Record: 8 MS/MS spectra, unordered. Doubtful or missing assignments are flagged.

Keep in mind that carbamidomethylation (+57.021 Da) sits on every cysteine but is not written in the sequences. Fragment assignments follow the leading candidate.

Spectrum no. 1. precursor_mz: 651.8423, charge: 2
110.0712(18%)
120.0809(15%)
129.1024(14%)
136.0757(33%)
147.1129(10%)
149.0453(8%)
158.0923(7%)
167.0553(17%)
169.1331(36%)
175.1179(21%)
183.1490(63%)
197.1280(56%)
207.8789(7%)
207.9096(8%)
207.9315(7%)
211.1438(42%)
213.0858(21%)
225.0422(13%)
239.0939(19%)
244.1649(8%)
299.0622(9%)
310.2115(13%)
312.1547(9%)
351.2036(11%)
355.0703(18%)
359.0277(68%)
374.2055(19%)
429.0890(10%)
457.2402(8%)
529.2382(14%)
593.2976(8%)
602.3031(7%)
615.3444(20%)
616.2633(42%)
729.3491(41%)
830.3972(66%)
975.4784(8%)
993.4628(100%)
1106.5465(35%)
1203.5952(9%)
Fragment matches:
m/z 175.1179: y1
m/z 529.2382: y5
m/z 616.2633: y6
m/z 729.3491: y7
m/z 830.3972: y8
m/z 993.4628: y9
m/z 1106.5465: y10
m/z 1203.5952: y11
m/z 602.3031: y11²⁺
m/z 197.1280: b2
m/z 310.2115: b3
m/z 158.0923: y1-NH3
m/z 593.2976: y11-H2O²⁺
m/z 169.1331: a2
m/z 183.1490: internal PI-CO
m/z 211.1438: internal PI
m/z 374.2055: internal PIY
m/z 136.0757: immonium Y
Peptide matches:
  VPIYTLSAN(-nh3)GER: 0.70

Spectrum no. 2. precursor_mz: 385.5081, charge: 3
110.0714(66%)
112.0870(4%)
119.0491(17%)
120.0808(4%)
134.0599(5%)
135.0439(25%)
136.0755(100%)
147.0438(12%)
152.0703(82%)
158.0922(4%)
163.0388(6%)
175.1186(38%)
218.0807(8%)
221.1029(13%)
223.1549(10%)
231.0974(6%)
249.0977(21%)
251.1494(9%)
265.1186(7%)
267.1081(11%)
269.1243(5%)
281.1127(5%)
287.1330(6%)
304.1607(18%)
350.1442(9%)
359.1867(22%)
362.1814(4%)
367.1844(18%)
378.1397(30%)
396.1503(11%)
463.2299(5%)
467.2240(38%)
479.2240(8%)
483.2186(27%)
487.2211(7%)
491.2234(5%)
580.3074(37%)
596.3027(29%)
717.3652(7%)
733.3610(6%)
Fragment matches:
m/z 175.1186: y1
m/z 304.1607: y2
m/z 467.2240: y3
m/z 580.3074: y4
m/z 733.3610: y5
m/z 367.1844: y5²⁺
m/z 158.0922: y1-NH3
m/z 287.1330: y2-NH3
m/z 487.2211: y7-H2O²⁺
m/z 265.1186: a2
m/z 110.0714: immonium H
m/z 112.0870: immonium R-NH3
m/z 136.0755: immonium Y
Peptide matches:
  YEEH(ox)LYER: 0.70

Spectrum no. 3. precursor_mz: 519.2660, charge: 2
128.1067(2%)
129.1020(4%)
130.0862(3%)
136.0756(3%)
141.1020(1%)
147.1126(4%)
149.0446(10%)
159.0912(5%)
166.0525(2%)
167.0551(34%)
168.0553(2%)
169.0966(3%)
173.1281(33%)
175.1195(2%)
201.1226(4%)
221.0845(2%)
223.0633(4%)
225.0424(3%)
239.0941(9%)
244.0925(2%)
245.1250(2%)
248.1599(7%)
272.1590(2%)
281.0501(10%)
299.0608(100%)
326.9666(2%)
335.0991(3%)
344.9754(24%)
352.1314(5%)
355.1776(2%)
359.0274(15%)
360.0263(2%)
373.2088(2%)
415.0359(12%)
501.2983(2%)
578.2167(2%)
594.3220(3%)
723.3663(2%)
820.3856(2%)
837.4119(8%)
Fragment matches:
m/z 147.1126: y1
m/z 594.3220: y5
m/z 723.3663: y6
m/z 837.4119: y7
m/z 201.1226: b2
m/z 129.1020: y1-H2O
m/z 130.0862: y1-NH3
m/z 820.3856: y7-NH3
m/z 173.1281: a2
m/z 136.0756: immonium Y
Peptide matches:
  SINEGNYIK: 0.85
Mass error: -1.4 ppm
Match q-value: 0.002
Termini: one end was not made by the enzyme

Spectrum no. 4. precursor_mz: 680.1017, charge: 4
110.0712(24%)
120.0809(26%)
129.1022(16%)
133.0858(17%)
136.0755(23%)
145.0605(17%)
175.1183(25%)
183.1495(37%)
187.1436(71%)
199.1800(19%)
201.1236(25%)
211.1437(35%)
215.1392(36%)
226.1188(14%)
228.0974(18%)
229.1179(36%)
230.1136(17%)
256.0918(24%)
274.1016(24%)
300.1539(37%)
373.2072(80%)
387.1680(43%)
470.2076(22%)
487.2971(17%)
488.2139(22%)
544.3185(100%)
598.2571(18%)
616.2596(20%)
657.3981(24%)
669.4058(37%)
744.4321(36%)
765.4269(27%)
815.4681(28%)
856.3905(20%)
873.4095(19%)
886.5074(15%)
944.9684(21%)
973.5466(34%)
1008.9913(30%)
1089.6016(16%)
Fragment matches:
m/z 765.4269: y6
m/z 1089.6016: y9
m/z 944.9684: y16²⁺
m/z 1008.9913: y18²⁺
m/z 274.1016: b3
m/z 129.1022: y1-H2O
m/z 487.2971: y4-NH3
m/z 256.0918: b3-H2O
m/z 145.0605: a2
m/z 110.0712: immonium H
m/z 120.0809: immonium F
Peptide matches:
  DGTLTLVGAPEHDHPSPQVFNLIMK via the M+1 peak: 0.60

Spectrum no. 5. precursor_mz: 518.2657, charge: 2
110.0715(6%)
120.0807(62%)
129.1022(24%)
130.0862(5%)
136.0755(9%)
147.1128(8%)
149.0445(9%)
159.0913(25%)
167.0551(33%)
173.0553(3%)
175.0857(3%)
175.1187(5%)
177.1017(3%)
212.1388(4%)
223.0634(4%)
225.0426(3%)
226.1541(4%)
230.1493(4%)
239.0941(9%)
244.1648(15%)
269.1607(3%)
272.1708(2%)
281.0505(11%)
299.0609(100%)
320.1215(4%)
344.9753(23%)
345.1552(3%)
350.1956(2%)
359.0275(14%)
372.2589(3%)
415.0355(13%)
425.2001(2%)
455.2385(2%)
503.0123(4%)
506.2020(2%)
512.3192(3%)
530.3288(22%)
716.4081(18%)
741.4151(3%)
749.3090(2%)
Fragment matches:
m/z 147.1128: y1
m/z 244.1648: y2
m/z 372.2589: y3
m/z 530.3288: y5
m/z 716.4081: y6
m/z 173.0553: b2
m/z 320.1215: b3
m/z 506.2020: b4
m/z 129.1022: y1-H2O
m/z 130.0862: y1-NH3
m/z 226.1541: y2-H2O
m/z 512.3192: y5-H2O
m/z 350.1956: y6-NH3²⁺
m/z 345.1552: internal WGT
m/z 120.0807: immonium F
m/z 159.0913: immonium W
Peptide matches:
  DGFWGTKPK: 0.99
Mass error: -1.6 ppm
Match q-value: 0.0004
Termini: one end was not made by the enzyme

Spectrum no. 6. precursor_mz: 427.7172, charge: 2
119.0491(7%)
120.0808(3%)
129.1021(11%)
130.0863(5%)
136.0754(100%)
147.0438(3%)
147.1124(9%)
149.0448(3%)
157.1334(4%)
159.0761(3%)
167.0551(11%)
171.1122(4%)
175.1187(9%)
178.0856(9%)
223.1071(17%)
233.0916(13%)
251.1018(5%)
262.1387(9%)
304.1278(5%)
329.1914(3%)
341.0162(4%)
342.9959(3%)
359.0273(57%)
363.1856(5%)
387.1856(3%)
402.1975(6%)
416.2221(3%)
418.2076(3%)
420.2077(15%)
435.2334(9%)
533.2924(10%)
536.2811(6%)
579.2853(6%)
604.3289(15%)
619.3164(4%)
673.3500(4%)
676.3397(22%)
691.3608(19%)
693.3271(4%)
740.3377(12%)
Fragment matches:
m/z 147.1124: y1
m/z 262.1387: y2
m/z 363.1856: y3
m/z 420.2077: y4
m/z 533.2924: y5
m/z 604.3289: y6
m/z 691.3608: y7
m/z 251.1018: b2
m/z 129.1021: y1-H2O
m/z 130.0863: y1-NH3
m/z 402.1975: y4-H2O
m/z 673.3500: y7-H2O
m/z 233.0916: b2-H2O
m/z 304.1278: b3-H2O
m/z 223.1071: a2
m/z 159.0761: internal SA
m/z 171.1122: internal LG
m/z 387.1856: internal LGTD
m/z 136.0754: immonium Y
Peptide matches:
  YSALGTDK: 0.99
Mass error: +2.0 ppm
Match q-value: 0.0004
Termini: one end was not made by the enzyme

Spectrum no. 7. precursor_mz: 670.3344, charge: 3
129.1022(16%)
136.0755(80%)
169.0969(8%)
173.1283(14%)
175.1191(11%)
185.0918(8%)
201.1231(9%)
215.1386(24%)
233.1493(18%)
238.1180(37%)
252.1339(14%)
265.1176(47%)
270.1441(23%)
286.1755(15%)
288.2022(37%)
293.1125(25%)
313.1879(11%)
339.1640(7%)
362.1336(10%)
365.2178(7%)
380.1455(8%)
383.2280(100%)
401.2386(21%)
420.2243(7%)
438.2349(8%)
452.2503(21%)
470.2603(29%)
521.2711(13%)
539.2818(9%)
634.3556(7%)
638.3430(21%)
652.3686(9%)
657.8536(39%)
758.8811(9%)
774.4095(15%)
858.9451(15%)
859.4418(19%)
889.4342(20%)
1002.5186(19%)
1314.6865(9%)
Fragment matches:
m/z 175.1191: y1
m/z 288.2022: y2
m/z 774.4095: y6
m/z 889.4342: y7
m/z 1002.5186: y8
m/z 1314.6865: y11
m/z 657.8536: y11²⁺
m/z 758.8811: y13²⁺
m/z 858.9451: y15²⁺
m/z 293.1125: b2
m/z 380.1455: b3
m/z 362.1336: b3-H2O
m/z 265.1176: a2
m/z 173.1283: internal SL-CO
m/z 185.0918: internal PS
m/z 201.1231: internal SL
m/z 313.1879: internal PSK
m/z 136.0755: immonium Y
m/z 859.4418: y15²⁺ M+1
Peptide matches:
  YESLSDPSKLDSNK(ac)DLR: 0.80

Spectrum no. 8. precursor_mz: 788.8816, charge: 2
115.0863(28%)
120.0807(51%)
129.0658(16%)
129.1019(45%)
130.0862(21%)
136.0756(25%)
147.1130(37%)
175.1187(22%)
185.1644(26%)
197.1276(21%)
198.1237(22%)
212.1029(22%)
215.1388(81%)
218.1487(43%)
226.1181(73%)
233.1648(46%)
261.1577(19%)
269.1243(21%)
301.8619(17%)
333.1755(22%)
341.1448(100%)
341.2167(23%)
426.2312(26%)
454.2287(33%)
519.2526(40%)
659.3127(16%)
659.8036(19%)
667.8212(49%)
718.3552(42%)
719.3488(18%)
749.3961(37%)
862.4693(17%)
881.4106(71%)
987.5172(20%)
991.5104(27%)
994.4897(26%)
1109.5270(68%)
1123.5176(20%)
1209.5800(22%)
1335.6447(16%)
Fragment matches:
m/z 147.1130: y1
m/z 218.1487: y2
m/z 333.1755: y3
m/z 519.2526: y4
m/z 718.3552: y6
m/z 881.4106: y7
m/z 994.4897: y8
m/z 1109.5270: y9
m/z 667.8212: y11²⁺
m/z 129.1019: y1-H2O
m/z 130.0862: y1-NH3
m/z 659.3127: y11-NH3²⁺
m/z 215.1388: a2
m/z 198.1237: internal PQ-CO
m/z 226.1181: internal PQ
m/z 341.1448: internal PQD
m/z 454.2287: internal IPQD
m/z 136.0756: immonium Y
Peptide matches:
  EIPQDIYAQWDAK: 0.90
Mass error: -5.2 ppm
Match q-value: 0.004
Termini: one end was not made by the enzyme

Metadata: Peptides were generated by digestion with trypsin. Spectra were recorded on Q Exactive using HCD fragmentation.